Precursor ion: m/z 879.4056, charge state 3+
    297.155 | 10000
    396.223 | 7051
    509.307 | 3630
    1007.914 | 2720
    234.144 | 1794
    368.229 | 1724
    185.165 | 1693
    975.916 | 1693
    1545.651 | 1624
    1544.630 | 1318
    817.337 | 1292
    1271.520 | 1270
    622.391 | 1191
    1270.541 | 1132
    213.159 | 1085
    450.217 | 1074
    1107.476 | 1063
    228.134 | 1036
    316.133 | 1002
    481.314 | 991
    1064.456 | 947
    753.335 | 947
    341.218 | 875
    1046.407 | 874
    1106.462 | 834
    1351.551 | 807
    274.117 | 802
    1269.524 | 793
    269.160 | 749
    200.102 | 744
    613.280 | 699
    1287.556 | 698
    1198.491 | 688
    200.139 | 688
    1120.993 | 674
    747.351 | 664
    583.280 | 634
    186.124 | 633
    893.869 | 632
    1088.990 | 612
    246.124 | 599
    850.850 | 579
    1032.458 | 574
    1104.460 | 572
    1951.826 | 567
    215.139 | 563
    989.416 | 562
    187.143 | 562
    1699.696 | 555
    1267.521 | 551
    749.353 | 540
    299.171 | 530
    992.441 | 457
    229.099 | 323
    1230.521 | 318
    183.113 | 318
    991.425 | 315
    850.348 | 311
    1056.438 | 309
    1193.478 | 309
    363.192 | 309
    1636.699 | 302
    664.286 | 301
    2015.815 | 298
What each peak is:
* 297.155 = b3+
* 396.223 = b4+
* 509.307 = b5+
* 1007.914 = y19++
* 234.144 = y2+
* 368.229 = a4+
* 185.165 = internal-VI-CO
* 975.916 = y19-CH4SO++
* 817.337 = y7+
* 622.391 = b6+
* 213.159 = internal-VI
* 450.217 = y4+
* 228.134 = internal-QV
* 316.133 = internal-PMS
* 481.314 = a5+
* 1064.456 = y20++
* 753.335 = y7-CH4SO+
* 341.218 = internal-QVI
* 1046.407 = y10+
* 1351.551 = y13+
* 269.160 = a3+
* 200.102 = internal-AQ
* 613.280 = y5+
* 200.139 = internal-QV-CO
* 1120.993 = y21++
* 893.869 = y17++
* 850.850 = y16++ isotope
* 1032.458 = y20-CH4SO++
* 1699.696 = y16+
* 299.171 = internal-AQV
* 229.099 = internal-PM
* 1230.521 = y12-CH4SO+
* 850.348 = y16++
* 1193.478 = y11+
* 664.286 = internal-PMSPNH
Candidate sequences:
- PAQVILPMSPNHGTFGGDGM(ox)YSESK, confident, 99%
Mods: oxidation on M20
Chemical formula: C114H174N30O38S2
Precursor mass error: -3.7 ppm
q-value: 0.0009
Source protein: Fatty acid synthase subunit alpha (FAS2, P19097)
Species: Saccharomyces cerevisiae
Neutral mass: 2635.195 Da

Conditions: The sample derives from Saccharomyces cerevisiae. For digestion, trypsin was used. For these measurements the instrument was Q Exactive.